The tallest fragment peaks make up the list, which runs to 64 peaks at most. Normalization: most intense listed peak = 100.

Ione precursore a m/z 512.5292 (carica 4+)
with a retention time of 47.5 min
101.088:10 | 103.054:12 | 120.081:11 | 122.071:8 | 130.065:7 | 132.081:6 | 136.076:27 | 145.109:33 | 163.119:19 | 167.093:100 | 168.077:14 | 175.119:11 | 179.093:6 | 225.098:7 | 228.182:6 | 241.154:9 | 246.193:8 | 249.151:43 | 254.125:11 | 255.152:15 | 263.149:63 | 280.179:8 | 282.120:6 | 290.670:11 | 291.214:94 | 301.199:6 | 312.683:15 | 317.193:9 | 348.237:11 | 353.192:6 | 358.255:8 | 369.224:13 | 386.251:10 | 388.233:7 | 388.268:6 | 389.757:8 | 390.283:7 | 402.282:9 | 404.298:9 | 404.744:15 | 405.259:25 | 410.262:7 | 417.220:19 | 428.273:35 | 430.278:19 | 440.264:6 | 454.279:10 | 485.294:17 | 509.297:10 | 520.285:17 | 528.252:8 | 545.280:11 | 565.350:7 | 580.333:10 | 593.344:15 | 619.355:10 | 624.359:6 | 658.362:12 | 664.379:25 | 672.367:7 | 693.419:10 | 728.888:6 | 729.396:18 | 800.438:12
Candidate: (itraq4)-ATLYALSH(cam)AVNNYHK(itraq4)
Posterior probability: 0.65
Observed mass: 2046.088 Da
Explained peaks:
101.088:10 [none] | 103.054:12 [none] | 120.081:11 [none] | 122.071:8 [none] | 130.065:7 [none] | 132.081:6 [none] | 136.076:27 [imm. Y] | 145.109:33 [tag ion] | 163.119:19 [none] | 167.093:100 [none] | 168.077:14 [none] | 175.119:11 [none] | 179.093:6 [none] | 225.098:7 [none] | 228.182:6 [none] | 241.154:9 [none] | 246.193:8 [none] | 249.151:43 [none] | 254.125:11 [none] | 255.152:15 [none] | 263.149:63 [none] | 280.179:8 [none] | 282.120:6 [none] | 290.670:11 [none] | 291.214:94 [y1] | 301.199:6 [none] | 312.683:15 [none] | 317.193:9 [b2] | 348.237:11 [none] | 353.192:6 [y4^2] | 358.255:8 [none] | 369.224:13 [none] | 386.251:10 [none] | 388.233:7 [none] | 388.268:6 [none] | 389.757:8 [none] | 390.283:7 [none] | 402.282:9 [a3] | 404.298:9 [none] | 404.744:15 [none] | 405.259:25 [none] | 410.262:7 [y2-18] | 417.220:19 [none] | 428.273:35 [y2] | 430.278:19 [b3] | 440.264:6 [none] | 454.279:10 [none] | 485.294:17 [none] | 509.297:10 [none] | 520.285:17 [none] | 528.252:8 [none] | 545.280:11 [none] | 565.350:7 [a4] | 580.333:10 [none] | 593.344:15 [b4] | 619.355:10 [none] | 624.359:6 [none] | 658.362:12 [none] | 664.379:25 [b5] | 672.367:7 [none] | 693.419:10 [none] | 728.888:6 [b12^2] | 729.396:18 [none] | 800.438:12 [none]

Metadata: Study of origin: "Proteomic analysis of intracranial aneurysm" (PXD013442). This one is from Homo sapiens. Sample details: material: brain vessel tissue; groups in itraq mix: control and three intracranial aneurysm subgroups (pooled). The protease here was trypsin. Instrument = LTQ Orbitrap; fragmentation = HCD.